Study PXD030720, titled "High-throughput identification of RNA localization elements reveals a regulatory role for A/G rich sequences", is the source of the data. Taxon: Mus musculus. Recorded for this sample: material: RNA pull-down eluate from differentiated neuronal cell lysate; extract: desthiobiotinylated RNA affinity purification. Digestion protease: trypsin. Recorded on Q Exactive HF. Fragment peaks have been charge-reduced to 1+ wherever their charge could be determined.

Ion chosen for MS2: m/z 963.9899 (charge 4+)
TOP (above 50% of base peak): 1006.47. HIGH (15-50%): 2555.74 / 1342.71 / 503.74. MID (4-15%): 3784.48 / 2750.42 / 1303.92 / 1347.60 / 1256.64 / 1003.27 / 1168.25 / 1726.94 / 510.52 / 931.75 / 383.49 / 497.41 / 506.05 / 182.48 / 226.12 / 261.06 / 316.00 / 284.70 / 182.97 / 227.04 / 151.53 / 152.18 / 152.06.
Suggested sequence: TLDKVSLGDTAQIPSALQGPQATPLAASDPSDSAATTEK
Est. probability: 60%
Other possibilities: other 40%
Assignments: y10 at 1006.47; b13 at 1342.71; y10++ at 503.74; internal PQ at 226.12